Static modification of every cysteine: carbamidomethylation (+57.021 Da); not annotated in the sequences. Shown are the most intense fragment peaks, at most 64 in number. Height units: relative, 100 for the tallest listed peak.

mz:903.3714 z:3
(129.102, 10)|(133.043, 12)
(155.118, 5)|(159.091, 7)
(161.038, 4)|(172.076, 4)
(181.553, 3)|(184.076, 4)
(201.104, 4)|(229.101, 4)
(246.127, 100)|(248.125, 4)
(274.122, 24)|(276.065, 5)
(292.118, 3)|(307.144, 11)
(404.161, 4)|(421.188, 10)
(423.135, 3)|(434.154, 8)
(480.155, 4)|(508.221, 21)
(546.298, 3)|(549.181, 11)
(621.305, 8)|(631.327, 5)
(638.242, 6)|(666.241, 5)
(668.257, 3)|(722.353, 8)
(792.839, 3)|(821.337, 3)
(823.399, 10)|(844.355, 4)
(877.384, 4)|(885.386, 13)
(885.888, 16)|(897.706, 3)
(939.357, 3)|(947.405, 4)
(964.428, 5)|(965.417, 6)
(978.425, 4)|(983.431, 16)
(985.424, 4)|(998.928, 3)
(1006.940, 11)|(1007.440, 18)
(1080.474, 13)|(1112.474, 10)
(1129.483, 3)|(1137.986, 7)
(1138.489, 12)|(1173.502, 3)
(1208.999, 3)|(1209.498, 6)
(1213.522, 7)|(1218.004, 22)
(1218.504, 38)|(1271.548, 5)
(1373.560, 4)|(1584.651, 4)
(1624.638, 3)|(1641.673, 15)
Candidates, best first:
* CICDFGWKGPNCTECTTLSNCK	high, 99%
PTMs: only the fixed ones
Chemical formula: C110H170N32O38S5
Monoisotopic mass: 2707.0957 Da
Error: -1.2 ppm
Backbone bonds with an ion: 18 of 21
Residues the ladder does not order: C1-I2, P10-N11, C21-K22
Interpreted peaks: 129.102 y1-H2O, 133.043 a1, 159.091 Imm-W, 246.127 a2, 274.122 b2, 276.065 int(CD), 307.144 y2, 404.161 y3-NH3, 421.188 y3, 423.135 int(CDF), 434.154 b3, 480.155 int(CDFG), 508.221 y4, 549.181 b4, 621.305 y5, 722.353 y6, 821.337 y14++, 823.399 y7, 885.386 y15++, 885.888 y15++ iso1, 897.706 precursor-NH3+++, 939.357 b7, 965.417 y8-H2O, 978.425 y16++, 983.431 y8, 1006.940 y17++, 1007.440 y17++ iso1, 1080.474 y18++, 1112.474 y9, 1129.483 y19-NH3++, 1137.986 y19++, 1138.489 y19++ iso1, 1208.999 y20-H2O++, 1209.498 y20-NH3++, 1213.522 y10, 1218.004 y20++, 1218.504 y20++ iso1, 1373.560 y11, 1584.651 y13, 1624.638 y14-NH3, 1641.673 y14

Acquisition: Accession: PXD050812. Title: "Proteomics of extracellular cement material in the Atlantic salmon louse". The sample is from Lepeophtheirus salmonis. Sample conditions: material: cement (egg string material); time: adult female; extract: SDS-PAGE gel band at 100 kDa. enzyme=trypsin. Precursors were fragmented using HCD; instrument: Orbitrap Eclipse.